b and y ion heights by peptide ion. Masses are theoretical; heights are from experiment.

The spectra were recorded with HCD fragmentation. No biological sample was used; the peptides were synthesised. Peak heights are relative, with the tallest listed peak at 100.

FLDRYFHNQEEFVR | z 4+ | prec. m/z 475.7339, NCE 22
175.12 8 y1
211.13 7 y3(2+)
261.16 8 b2
274.19 21 y2
365.18 1 b8(3+)
407.86 8 b9(3+)
421.26 61 y3
450.88 18 b10(3+)
461.22 3 y7(2+)
490.24 4 b7(2+)
493.89 9 b11(3+)
508.92 3 y11(3+)
529.75 1 y8(2+)
547.26 100 b8(2+)
550.30 30 y4
584.95 87 y13(3+)
603.29 3 y9(2+)
611.29 25 b9(2+)
675.81 40 b10(2+)
679.34 10 y5
740.34 20 b11(2+)
807.40 1 y6
813.87 1 b12(2+)
842.42 2 b6

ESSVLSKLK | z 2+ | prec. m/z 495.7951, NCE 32
147.11 16 y1
217.08 9 b2
260.20 16 y2
294.71 2 y5(2+)
304.11 5 b3
344.24 5 y6(2+)
387.76 7 y7(2+)
388.29 10 y3
403.18 2 b4
431.27 10 y8(2+)
475.32 64 y4
588.41 100 y5
687.48 21 y6
731.39 1 b7
774.51 35 y7
844.48 3 b8
861.54 10 y8

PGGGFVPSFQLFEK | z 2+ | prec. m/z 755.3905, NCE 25
147.11 3 y1
155.08 4 b2
212.10 5 b3
269.12 9 b4
276.16 4 y2
416.19 38 b5
423.22 4 y3
498.26 1 y8(2+)
515.26 72 b6
536.31 3 y4
612.31 2 b7
664.37 2 y5
811.43 2 y6
898.47 3 y7
974.47 2 b10
995.52 100 y8
1087.56 2 b11
1094.59 14 y9
1234.63 2 b12
1241.66 3 y10
1298.68 2 y11
1355.70 4 y12
1363.67 2 b13
1412.72 4 y13

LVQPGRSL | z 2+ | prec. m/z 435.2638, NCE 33
132.10 2 y1
213.16 13 b2
219.13 4 y2
265.16 4 y5(2+)
341.22 3 b3
432.26 9 y4
529.31 100 y5
657.37 42 y6
756.44 5 y7

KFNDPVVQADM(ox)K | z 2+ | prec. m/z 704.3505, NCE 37
147.11 27 y1
276.17 22 b2
294.15 93 y2
390.21 22 b3
409.18 31 y3
452.23 4 y8(2+)
480.21 33 y4
505.24 100 b4
602.29 4 b5
608.27 22 y5
701.36 31 b6
707.34 24 y6
800.43 27 b7
806.41 4 y7
903.46 36 y8
928.49 7 b8
999.53 4 b9
1018.49 4 y9
1114.55 16 b10
1132.53 4 y10
1279.60 2 y11

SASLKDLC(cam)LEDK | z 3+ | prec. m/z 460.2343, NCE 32
147.11 36 y1
159.08 93 b2
246.11 5 b3
252.64 2 y4(2+)
262.14 71 y2
332.65 3 y5(2+)
391.18 28 y3
504.27 47 y4
510.76 98 y8(2+)
567.30 23 y9(2+)
602.31 14 b6
610.81 84 y10(2+)
646.33 19 y11(2+)
664.30 42 y5
715.40 7 b7
777.38 39 y6
892.41 100 y7
1020.50 55 y8
1133.59 2 y9

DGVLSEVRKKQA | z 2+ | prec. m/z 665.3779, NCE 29
173.06 11 b2
218.11 23 y2
272.12 100 b3
346.21 16 y3
365.24 1 y6(2+)
385.21 12 b4
429.76 2 y7(2+)
472.24 6 b5
473.28 26 y8(2+)
474.30 8 y4
529.82 77 y9(2+)
556.82 38 b10(2+)
579.35 17 y10(2+)
601.28 4 b6
607.86 85 y11(2+)
620.85 73 b11(2+)
729.47 29 y6
856.45 9 b8
858.52 25 y7
945.55 100 y8
984.55 14 b9
1058.63 61 y9
1112.64 28 b10

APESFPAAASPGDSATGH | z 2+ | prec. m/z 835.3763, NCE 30
156.08 11 y1
169.10 17 b2
213.10 8 y2
298.14 18 b3
385.17 21 b4
472.22 10 y5
532.24 19 b5
569.76 13 y13(2+)
587.24 2 y6
644.26 6 y7
700.33 4 b7
741.32 53 y8
771.37 5 b8
799.86 3 y17(2+)
828.35 24 y9
842.40 5 b9
899.39 20 y10
970.42 11 y11
1041.46 9 y12
1138.51 100 y13
1285.57 9 b14
1372.61 5 y15

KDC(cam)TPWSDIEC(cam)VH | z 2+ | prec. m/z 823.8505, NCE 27
156.08 100 y1
244.13 7 b2
255.15 14 y2
404.16 6 b3
415.18 14 y3
505.21 19 b4
544.22 9 y4
552.24 3 b9(2+)
571.75 3 y9(2+)
616.77 3 b10(2+)
657.30 11 y5
772.33 4 y6
788.34 7 b6
859.36 13 y7
875.37 3 b7
990.40 13 b8
1045.44 7 y8
1103.48 6 b9
1142.49 47 y9
1232.53 6 b10
1243.54 4 y10
1392.56 4 b11
1403.57 3 y11
1491.62 7 b12

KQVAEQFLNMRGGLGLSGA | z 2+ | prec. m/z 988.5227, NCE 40
147.08 24 y2
234.11 28 y3
257.16 100 b2
356.23 59 b3
427.27 28 b4
517.30 7 y6
556.31 21 b5
574.32 3 y7
684.37 7 b6
787.44 31 y9
815.43 3 b15(2+)
831.44 7 b7
915.49 3 b17(2+)
918.48 34 y10
1032.53 55 y11
1145.61 62 y12
1189.60 7 b10
1292.68 62 y13
1402.73 7 b12
1420.74 28 y14
1549.78 7 y15

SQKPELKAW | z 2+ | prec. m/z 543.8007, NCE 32
205.10 49 y1
216.10 58 b2
276.13 27 y2
344.19 5 b3
372.21 3 y6(2+)
404.23 20 y3
406.24 3 b7(2+)
436.26 26 y7(2+)
441.76 16 b8(2+)
517.31 14 y4
570.29 5 b5
646.36 4 y5
683.37 14 b6
743.41 100 y6
811.47 10 b7
871.50 32 y7
882.50 18 b8

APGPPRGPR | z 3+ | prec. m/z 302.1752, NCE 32
169.10 2 b2
175.12 9 y1
272.17 2 y2
291.68 8 y5(2+)
329.19 10 y3
340.20 28 y6(2+)
368.71 100 y7(2+)
417.24 19 y8(2+)
485.29 1 y4
582.35 6 y5
736.42 2 y7